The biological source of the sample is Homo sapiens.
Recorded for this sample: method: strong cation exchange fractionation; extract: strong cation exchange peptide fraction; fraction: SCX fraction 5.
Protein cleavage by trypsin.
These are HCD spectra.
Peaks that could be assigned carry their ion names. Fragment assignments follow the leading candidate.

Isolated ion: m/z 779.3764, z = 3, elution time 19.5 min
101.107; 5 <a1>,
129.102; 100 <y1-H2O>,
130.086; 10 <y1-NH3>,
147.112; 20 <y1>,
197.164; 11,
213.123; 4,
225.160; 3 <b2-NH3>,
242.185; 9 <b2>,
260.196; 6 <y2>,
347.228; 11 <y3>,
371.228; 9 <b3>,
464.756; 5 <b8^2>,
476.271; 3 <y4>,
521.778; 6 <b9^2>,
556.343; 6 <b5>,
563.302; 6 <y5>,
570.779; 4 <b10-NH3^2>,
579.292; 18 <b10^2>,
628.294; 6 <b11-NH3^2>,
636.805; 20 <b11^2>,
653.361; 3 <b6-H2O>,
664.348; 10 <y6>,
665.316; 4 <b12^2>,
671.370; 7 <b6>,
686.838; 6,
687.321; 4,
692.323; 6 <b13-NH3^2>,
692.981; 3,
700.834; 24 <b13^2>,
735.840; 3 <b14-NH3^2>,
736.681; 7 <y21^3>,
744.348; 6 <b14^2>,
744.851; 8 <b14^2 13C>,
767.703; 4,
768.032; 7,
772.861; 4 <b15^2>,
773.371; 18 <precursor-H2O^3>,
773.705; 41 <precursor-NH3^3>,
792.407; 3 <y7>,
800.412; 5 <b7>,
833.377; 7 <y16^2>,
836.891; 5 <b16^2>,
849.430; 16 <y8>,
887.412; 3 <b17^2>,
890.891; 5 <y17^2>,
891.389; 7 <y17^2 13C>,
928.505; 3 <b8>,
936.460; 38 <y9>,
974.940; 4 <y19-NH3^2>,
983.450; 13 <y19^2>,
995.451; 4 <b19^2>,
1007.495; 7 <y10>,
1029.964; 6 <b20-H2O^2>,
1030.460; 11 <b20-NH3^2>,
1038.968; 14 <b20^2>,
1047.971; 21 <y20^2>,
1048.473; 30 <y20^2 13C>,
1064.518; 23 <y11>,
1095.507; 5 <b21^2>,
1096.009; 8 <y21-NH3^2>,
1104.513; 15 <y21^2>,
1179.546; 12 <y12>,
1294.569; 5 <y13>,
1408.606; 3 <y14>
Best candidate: KIEGKDEKNDN[Deamidated]GASGQTSESIK 99%
Modifications: deamidation on N11
Calculated mass: 2335.1139 Da
Intensity explained: 94%
Neutral mass: 2335.107 Da
Residues whose order the peaks leave open: G4-K5